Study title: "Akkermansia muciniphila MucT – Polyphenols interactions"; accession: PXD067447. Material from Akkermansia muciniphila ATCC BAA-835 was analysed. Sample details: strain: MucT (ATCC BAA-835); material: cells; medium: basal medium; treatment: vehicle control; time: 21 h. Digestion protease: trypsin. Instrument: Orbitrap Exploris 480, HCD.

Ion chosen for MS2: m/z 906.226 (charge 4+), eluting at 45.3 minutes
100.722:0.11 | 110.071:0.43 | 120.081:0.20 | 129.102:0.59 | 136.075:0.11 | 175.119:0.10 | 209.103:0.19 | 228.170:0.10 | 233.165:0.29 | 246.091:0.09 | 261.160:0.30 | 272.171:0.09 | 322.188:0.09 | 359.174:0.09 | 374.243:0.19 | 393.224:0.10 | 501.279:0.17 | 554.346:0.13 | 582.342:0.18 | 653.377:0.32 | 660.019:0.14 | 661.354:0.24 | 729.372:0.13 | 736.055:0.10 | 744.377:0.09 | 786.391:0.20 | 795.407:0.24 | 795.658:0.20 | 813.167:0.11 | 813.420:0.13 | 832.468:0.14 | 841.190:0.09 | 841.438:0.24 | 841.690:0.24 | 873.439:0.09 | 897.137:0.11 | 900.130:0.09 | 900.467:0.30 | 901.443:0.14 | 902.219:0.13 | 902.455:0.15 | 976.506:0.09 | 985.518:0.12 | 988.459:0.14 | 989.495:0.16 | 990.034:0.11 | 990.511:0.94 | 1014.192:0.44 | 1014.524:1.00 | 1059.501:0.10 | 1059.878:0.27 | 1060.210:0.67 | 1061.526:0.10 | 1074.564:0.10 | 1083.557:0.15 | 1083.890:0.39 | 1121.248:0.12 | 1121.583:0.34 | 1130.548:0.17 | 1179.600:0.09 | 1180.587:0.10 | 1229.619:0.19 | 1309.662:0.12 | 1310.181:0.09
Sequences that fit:
1. FILAHAPAVFAYDLDGRWKEFRADVGLPFGSR (confidence 0.90)
Calculated monoisotopic mass: 3620.8681 Da | Matched intensity: 61% | Backbone bonds with an ion: 11 of 31 | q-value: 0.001 | Precursor neutral mass: 3620.875 Da
Fragment assignments:
100.722:0.11 ? | 110.071:0.43 imm. H | 120.081:0.20 imm. F | 129.102:0.59 ? | 136.075:0.11 imm. Y | 175.119:0.10 y1 | 209.103:0.19 ? | 228.170:0.10 ? | 233.165:0.29 a2 | 246.091:0.09 ? | 261.160:0.30 b2 | 272.171:0.09 ? | 322.188:0.09 int LAH | 359.174:0.09 ? | 374.243:0.19 b3 | 393.224:0.10 int LAHA | 501.279:0.17 ? | 554.346:0.13 a5 | 582.342:0.18 b5 | 653.377:0.32 b6 | 660.019:0.14 y17^3 | 661.354:0.24 y12^2 | 729.372:0.13 ? | 736.055:0.10 y19^3 | 744.377:0.09 ? | 786.391:0.20 ? | 795.407:0.24 ? | 795.658:0.20 ? | 813.167:0.11 ? | 813.420:0.13 ? | 832.468:0.14 y8 | 841.190:0.09 y30^4 | 841.438:0.24 y30^4 iso1 | 841.690:0.24 y30^4 iso2 | 873.439:0.09 ? | 897.137:0.11 ? | 900.130:0.09 ? | 900.467:0.30 ? | 901.443:0.14 y23^3 | 902.219:0.13 ? | 902.455:0.15 ? | 976.506:0.09 ? | 985.518:0.12 ? | 988.459:0.14 ? | 989.495:0.16 ? | 990.034:0.11 ? | 990.511:0.94 y26^3 | 1014.192:0.44 y27^3 | 1014.524:1.00 y27^3 iso1 | 1059.501:0.10 ? | 1059.878:0.27 y28^3 | 1060.210:0.67 y28^3 iso1 | 1061.526:0.10 ? | 1074.564:0.10 ? | 1083.557:0.15 y29^3 | 1083.890:0.39 y29^3 iso1 | 1121.248:0.12 y30^3 | 1121.583:0.34 y30^3 iso1 | 1130.548:0.17 ? | 1179.600:0.09 ? | 1180.587:0.10 ? | 1229.619:0.19 ? | 1309.662:0.12 ? | 1310.181:0.09 ?
Probably co-isolated: NMITGAAQMDGAILVVAASDGPMPQTR [z=3] - b2 at 246.091, b3 at 359.174, y4 at 501.279, y6 at 729.372, y7 at 786.391, y9 at 988.459